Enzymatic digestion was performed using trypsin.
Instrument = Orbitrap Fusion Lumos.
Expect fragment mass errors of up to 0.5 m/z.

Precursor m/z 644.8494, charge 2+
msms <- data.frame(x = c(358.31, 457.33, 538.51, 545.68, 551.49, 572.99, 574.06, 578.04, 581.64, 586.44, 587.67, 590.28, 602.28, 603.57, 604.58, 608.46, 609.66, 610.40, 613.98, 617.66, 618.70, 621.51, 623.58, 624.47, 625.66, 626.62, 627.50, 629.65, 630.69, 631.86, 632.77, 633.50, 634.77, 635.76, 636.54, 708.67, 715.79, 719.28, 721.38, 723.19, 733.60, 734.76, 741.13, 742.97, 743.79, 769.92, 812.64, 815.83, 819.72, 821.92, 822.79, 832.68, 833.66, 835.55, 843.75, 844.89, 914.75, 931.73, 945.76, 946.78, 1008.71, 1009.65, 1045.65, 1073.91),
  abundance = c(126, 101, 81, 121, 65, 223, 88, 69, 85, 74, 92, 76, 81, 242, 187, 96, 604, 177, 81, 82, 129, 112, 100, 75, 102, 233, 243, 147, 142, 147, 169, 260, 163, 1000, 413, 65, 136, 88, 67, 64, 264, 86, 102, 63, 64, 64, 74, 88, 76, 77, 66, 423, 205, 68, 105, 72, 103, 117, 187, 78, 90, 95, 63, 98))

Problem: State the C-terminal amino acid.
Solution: Lysine, K.

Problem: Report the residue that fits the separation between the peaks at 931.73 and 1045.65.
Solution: The step is 113.92; asparagine (N) has residue mass 114.04 and matches it.

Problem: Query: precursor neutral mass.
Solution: 1287.684 Da, found by subtracting 1.00728 from the m/z and multiplying the difference by 2.

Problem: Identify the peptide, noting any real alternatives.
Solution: TNGAIVEFVNPK
Conf.: 99%

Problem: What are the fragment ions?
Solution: y3+ = 358.31, y5+ = 604.58, y6+ = 733.60, y7+ = 832.68, y8+ = 945.76, y10+ = 1073.91, b9+ = 931.73, b10+ = 1045.65, y5-H2O+ = 586.44, b6-H2O+ = 538.51, b9-NH3+ = 914.75, y4+ or b5+ = 457.33, parent-H2O++ = 635.76, y6+ isotope = 734.76, y7+ isotope = 833.66, y8+ isotope = 946.78

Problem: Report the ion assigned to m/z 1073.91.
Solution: For m/z 1073.91, the assignment is y10+: the last 10 residues (GAIVEFVNPK), charge 1+.